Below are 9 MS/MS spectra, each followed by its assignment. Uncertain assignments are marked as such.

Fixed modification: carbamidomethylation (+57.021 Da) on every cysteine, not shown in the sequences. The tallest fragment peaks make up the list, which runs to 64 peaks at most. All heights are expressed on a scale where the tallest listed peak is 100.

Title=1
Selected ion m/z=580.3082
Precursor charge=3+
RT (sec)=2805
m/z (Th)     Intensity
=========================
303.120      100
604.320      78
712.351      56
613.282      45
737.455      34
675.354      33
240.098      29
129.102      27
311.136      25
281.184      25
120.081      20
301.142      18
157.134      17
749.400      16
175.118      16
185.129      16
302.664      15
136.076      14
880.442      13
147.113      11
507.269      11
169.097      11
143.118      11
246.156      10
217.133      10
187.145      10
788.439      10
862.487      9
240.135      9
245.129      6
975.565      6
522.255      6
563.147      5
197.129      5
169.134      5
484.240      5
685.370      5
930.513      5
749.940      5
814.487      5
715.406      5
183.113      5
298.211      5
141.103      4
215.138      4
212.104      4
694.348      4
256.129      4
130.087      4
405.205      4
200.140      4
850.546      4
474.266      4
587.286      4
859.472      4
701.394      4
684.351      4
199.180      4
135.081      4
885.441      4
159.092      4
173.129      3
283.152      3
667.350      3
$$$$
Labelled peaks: no assignments
ID: none found
Precursor neutral mass: 1737.903 Da

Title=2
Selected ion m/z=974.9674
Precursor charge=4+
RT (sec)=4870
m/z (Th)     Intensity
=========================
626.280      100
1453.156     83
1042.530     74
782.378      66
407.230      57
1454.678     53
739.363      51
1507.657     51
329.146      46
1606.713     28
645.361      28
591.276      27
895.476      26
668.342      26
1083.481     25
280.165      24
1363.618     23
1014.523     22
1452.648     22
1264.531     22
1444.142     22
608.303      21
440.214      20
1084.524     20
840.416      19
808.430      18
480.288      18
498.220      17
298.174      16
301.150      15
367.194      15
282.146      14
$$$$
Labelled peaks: no assignments
ID: none found
Precursor neutral mass: 3895.840 Da

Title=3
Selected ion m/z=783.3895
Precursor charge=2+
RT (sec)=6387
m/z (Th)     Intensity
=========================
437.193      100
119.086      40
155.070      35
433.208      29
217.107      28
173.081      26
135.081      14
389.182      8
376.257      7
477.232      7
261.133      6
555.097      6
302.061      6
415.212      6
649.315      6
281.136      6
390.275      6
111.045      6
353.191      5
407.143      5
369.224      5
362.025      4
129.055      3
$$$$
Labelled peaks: no assignments
ID: unidentified
Precursor neutral mass: 1564.764 Da

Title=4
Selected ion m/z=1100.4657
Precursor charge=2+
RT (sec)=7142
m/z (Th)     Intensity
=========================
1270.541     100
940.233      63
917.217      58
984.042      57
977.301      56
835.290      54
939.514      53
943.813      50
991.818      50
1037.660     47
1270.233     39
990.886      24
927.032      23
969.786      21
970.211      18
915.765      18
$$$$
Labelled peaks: no assignments
ID: unassigned
Precursor neutral mass: 2198.917 Da

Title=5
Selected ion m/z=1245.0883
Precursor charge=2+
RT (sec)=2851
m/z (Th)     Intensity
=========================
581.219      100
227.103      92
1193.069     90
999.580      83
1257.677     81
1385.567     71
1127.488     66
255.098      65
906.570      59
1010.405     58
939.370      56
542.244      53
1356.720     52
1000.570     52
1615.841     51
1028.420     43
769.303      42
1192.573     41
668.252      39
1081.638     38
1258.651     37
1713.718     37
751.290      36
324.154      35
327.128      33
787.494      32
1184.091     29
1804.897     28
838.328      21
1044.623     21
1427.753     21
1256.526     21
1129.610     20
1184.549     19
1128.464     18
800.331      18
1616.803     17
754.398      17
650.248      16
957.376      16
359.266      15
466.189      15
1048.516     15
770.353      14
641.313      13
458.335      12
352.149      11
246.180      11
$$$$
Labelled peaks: no assignments
ID: none found
Precursor neutral mass: 2488.162 Da

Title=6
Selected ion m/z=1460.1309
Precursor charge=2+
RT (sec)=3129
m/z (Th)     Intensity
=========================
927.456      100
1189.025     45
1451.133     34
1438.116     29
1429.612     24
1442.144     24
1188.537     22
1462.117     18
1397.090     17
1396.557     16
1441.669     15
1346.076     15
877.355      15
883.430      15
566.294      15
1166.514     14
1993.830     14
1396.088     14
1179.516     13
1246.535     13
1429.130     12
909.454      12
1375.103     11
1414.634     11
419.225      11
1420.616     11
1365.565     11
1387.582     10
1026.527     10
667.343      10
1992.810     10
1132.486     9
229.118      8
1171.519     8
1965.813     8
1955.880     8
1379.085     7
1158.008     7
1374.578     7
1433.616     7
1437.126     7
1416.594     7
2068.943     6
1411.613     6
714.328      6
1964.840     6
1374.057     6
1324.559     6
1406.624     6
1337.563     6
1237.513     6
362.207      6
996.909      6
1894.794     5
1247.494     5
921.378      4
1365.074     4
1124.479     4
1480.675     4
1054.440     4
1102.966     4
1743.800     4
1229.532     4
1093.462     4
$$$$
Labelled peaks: no assignments
ID: unassigned
Precursor neutral mass: 2918.247 Da

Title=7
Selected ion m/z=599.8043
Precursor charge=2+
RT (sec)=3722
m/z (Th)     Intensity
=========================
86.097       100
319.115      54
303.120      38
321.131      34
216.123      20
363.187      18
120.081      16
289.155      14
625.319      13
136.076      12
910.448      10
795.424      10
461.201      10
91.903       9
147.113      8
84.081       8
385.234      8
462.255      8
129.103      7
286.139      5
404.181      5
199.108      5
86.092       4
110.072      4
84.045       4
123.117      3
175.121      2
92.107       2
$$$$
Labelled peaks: no assignments
ID: no confident match
Precursor neutral mass: 1197.594 Da

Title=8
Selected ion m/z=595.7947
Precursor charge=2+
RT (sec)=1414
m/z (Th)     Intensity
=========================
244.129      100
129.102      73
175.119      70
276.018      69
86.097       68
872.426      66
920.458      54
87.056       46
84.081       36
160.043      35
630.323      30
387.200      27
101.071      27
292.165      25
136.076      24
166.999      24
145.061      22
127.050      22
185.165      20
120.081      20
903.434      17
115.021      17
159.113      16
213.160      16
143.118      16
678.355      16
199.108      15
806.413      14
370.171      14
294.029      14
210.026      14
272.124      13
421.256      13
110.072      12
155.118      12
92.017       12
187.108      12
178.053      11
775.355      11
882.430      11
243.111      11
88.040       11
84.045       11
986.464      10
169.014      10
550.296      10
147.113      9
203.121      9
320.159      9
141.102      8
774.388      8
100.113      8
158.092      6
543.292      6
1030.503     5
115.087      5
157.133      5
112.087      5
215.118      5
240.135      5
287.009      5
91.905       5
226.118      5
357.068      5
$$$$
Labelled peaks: no assignments
ID: none found
Precursor neutral mass: 1189.575 Da

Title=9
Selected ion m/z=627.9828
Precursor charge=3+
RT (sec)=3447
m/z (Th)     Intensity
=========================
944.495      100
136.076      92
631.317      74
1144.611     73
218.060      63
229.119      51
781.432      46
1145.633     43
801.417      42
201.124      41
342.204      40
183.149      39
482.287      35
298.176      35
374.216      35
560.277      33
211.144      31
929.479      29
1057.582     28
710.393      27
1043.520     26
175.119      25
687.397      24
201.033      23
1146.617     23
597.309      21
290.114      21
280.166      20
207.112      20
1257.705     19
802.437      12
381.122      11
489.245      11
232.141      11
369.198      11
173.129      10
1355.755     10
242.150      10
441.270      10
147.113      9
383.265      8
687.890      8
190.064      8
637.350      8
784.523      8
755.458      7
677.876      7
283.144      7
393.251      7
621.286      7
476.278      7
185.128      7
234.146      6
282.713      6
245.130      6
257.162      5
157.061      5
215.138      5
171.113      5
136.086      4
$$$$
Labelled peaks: no assignments
ID: none found
Precursor neutral mass: 1880.927 Da

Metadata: Organism: Homo sapiens. The study asks how SIRT6 and the anaphase-promoting complex (APC/C) regulate each other during mitosis. HEK293T cells stably expressing FLAG-tagged SIRT6 or an empty vector were arrested in mitosis with paclitaxel, and anti-FLAG immunoprecipitates were analysed by affinity purification mass spectrometry to find SIRT6 interaction partners. The sample: strain: HEK293T; material: cells; treatment: paclitaxel (mitotic arrest); time: mitosis; medium: DMEM with 10% fetal bovine serum; extract: anti-FLAG immunoprecipitation, in-gel digest. Digestion enzyme: trypsin. Instrument and fragmentation method: Q Exactive HF, HCD.